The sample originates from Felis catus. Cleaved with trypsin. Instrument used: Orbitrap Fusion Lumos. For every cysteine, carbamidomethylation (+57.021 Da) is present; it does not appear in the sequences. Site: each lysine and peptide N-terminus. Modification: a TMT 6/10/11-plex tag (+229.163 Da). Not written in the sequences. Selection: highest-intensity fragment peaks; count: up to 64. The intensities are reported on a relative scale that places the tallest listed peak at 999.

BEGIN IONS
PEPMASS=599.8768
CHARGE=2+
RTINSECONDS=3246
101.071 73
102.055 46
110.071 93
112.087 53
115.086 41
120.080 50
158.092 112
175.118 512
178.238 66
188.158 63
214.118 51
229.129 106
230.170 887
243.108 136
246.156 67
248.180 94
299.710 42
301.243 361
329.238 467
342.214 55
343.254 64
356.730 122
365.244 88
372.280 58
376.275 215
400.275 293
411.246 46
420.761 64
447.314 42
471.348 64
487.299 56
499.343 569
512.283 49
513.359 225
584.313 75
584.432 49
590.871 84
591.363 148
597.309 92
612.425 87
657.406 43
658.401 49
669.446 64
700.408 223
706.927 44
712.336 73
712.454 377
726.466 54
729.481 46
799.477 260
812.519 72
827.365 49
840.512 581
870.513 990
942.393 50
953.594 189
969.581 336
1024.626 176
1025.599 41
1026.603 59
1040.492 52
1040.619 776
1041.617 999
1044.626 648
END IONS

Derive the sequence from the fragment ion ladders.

A neutral mass of 1197.739 Da follows from the precursor at m/z 599.8768 with charge 2+.

Starting from water plus a proton (19.018), the y series reads from the C-terminus:
y1 175.118: +156.100 = R
y2 246.156: +71.038 = A
y4 487.299: +241.143 = a mass that would fit L/I + Q
y6 700.408: +213.109 = a mass that would fit G + R, or N + V
y7 799.477: +99.069 = V
y8 870.513: +71.036 = A
Remaining mass between the last y ion and MH+: 328.23 = V with the terminal +229.16

Beginning at a proton (1.007), read the b ions from the N-terminus:
b1 329.238: +328.231 = V with the terminal +229.16
b2 400.275: +71.037 = A
b3 499.343: +99.068 = V
b5 712.454: +213.111 = a mass that would fit G + R, or N + V
b6 840.512: +128.058 = Q
b7 953.594: +113.082 = L/I
b8 1024.626: +71.032 = A
Last b ion to whole peptide (MH+, less water): 156.11 = R

The steps fix VAV[gap 213.111]QLAR, where a mass stands for residues that they leave open. Each L may be isoleucine.

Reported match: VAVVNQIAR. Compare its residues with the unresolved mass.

VN accounts for the 213.111 gap (calc. 213.111).
Total: 1197.740 Da calculated, 1197.739 Da from the precursor.

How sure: secure, 99%
Peak labels: Imm-Q 101.07; Imm-R-NH3 112.09; y1-NH3 158.09; y1 175.12; int(VN) 214.12; y2-NH3 229.13; cleaved tag 230.17; int(NQ) 243.11; y2 246.16; a1 301.24; b1 329.24; y3-NH3 342.21; a2 372.28; b2 400.28; a3 471.35; y4 487.30; b3 499.34; y5-NH3 584.31; precursor-H2O++ 590.87; precursor-NH3++ 591.36; y6 700.41; b5 712.45; y7 799.48; a6 812.52; b6 840.51; y8 870.51; b7 953.59; b8 1024.63